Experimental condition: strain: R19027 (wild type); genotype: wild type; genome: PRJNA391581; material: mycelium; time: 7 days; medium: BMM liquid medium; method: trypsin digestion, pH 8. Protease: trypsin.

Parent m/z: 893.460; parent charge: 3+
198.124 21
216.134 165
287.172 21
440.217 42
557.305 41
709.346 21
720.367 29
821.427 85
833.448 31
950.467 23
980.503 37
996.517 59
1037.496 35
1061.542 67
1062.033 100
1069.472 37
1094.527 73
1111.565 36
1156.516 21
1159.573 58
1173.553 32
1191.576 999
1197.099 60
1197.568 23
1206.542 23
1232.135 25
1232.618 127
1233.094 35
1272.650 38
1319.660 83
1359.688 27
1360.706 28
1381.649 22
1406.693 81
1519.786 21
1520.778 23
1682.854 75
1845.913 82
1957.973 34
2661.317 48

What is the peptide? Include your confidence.
SKAGNVYLYYLSKPGSEGYANIQR (prob. 99%)

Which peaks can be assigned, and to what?
198.124 b2-H2O+, 216.134 b2+, 287.172 b3+, 440.217 b5-H2O+, 557.305 b6+, 720.367 b7+, 821.427 y7+, 833.448 b8+, 950.467 y8+, 996.517 b9+, 1037.496 y9+, 1061.542 y18++, 1094.527 y10+, 1159.573 b10+, 1173.553 y11-H2O+, 1191.576 y11+, 1232.135 y22++, 1272.650 b11+, 1319.660 y12+, 1359.688 b12+, 1406.693 y13+, 1519.786 y14+, 1520.778 y14+ iso1, 1682.854 y15+, 1845.913 y16+

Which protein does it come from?
Fucose-specific lectin (SMACR_08704, A0A8S8ZP26), residues 238 to 261.

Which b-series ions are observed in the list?
b2, b3, b6, b7, b8, b9, b10, b11 and b12.

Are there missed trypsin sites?
Yes; the enzyme missed 1, after K2.